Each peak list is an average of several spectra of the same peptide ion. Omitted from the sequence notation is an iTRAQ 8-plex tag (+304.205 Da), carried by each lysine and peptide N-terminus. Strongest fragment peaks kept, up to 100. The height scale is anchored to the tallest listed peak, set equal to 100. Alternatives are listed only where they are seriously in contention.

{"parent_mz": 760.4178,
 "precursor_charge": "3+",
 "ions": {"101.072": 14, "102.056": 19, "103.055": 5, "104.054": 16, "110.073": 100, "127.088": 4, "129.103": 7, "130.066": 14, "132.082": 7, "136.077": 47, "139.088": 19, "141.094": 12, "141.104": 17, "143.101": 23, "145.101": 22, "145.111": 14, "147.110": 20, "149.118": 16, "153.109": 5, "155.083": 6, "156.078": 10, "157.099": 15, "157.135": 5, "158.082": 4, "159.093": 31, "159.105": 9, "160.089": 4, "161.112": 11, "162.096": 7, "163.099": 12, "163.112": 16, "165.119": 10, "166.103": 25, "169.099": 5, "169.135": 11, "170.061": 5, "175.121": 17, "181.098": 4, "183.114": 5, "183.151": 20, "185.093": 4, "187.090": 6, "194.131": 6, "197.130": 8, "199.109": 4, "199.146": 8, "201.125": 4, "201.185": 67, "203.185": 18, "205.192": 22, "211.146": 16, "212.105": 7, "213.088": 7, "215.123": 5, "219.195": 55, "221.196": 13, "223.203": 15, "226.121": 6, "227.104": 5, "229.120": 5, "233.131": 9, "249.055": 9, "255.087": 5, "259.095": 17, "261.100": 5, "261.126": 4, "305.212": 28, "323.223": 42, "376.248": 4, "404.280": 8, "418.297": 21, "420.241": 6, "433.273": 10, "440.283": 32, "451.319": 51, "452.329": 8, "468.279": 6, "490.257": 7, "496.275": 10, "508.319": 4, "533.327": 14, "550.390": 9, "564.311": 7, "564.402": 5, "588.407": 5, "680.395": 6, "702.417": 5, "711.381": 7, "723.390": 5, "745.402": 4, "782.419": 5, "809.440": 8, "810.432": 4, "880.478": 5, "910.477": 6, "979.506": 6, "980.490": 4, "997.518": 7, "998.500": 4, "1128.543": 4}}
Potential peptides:
1. QMFAQSMVYEPLVK (prob. 0.90)
Modified residues: only the fixed ones
Molecular formula: C90[13C]14H167N23[15N]2O27S2
Intensity explained: 19%
Cleavages seen: 9 of 13
Protein: Nickel-binding periplasmic protein (nikA, P33590)
Protein positions: 48-61
Residues whose order the peaks leave open: V8-L12
Labelled peaks: 451.32 y1, 550.39 y2, 433.27 b1, 564.31 b2, 711.38 b3, 782.42 b4, 910.48 b5, 997.52 b6, 1128.54 b7, 979.51 b6-H2O, 980.49 b6-NH3, 101.07 immonium Q, 102.06 immonium E, 104.05 immonium M, 136.08 immonium Y, 305.21 intact tag, 452.33 y1 isotope

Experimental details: Derived from Escherichia coli. Spectra were acquired by HCD fragmentation.